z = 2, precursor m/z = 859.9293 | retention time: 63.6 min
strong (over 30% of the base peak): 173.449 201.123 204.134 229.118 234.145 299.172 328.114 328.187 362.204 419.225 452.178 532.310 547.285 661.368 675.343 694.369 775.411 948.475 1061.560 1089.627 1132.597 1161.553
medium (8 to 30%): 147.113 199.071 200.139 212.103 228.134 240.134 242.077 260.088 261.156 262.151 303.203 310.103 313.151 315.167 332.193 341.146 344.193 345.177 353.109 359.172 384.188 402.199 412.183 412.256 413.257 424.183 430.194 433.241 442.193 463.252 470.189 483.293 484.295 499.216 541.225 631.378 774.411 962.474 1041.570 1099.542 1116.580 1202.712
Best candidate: VEN(deam)GSVALSSVGANATNK, probable
PTMs: deamidation on N3; Chemical formula: C70H119N21O29; Calculated monoisotopic mass: 1717.8483 Da; Mass error: -2.4 ppm; Intensity explained: 39%; Bond coverage: 11 of 17; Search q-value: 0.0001; Organism: Fusobacterium nucleatum; Precursor neutral mass: 1717.844 Da; Residues whose order the peaks leave open: V1-E2, N3-V6, G12-A13
What each peak is: {"147.113": "y(1)", "261.156": "y(2)", "362.204": "y(3)", "433.241": "y(4)", "547.285": "y(5)", "675.343": "y(7)", "774.411": "y(8)", "948.475": "y(10)", "1061.560": "y(11)", "1132.597": "y(12)", "229.118": "b(2)", "344.193": "y(3)-H2O", "345.177": "y(3)-NH3", "470.189": "b(5)-H2O", "201.123": "a(2)", "228.134": "int(VGA)", "242.077": "int(N(deam)GS-H2O)", "260.088": "int(N(deam)GS)", "315.167": "int(GSVA)"}

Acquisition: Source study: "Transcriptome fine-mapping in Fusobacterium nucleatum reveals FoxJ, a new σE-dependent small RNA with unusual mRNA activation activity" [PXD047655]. Biological source: Fusobacterium nucleatum subsp. nucleatum ATCC 23726. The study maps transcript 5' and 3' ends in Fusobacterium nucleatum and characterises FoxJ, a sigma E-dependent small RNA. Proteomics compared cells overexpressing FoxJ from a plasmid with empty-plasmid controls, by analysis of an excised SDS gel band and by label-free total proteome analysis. Sample details: strain: ATCC 23726; material: cells; genome: NZ_CP028109.1. Proteolysis was carried out with trypsin. The instrument was Orbitrap Fusion, and the fragmentation method was HCD.